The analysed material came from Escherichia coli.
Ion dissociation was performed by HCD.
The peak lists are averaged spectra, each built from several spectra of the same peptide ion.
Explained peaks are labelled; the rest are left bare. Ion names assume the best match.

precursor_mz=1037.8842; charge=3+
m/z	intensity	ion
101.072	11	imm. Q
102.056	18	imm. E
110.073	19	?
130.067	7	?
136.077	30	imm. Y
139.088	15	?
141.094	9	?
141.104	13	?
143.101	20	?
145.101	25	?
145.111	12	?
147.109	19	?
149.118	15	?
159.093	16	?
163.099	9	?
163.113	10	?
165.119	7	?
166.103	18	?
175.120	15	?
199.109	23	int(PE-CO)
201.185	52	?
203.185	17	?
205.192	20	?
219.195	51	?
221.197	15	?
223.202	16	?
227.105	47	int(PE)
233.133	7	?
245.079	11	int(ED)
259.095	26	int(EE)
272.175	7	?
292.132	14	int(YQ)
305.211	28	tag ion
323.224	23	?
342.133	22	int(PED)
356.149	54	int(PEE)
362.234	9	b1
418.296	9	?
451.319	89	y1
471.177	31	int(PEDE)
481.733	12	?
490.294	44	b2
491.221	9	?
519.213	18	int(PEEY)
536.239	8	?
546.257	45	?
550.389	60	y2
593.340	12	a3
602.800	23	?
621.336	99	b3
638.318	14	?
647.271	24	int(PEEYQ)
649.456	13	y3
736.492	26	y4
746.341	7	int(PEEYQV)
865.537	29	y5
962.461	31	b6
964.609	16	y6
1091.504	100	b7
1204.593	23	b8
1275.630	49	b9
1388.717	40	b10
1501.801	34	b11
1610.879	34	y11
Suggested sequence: [iTRAQ8plex]-GQMPEDEIALLPEEYQVESVVK[iTRAQ8plex] [99%]
Molecular formula: C124[13C]14H223N31[15N]2O45S; Monoisotopic mass: 3110.6307 Da; Species: Escherichia coli; Residues whose order the peaks leave open: P4-D6, P12-Q16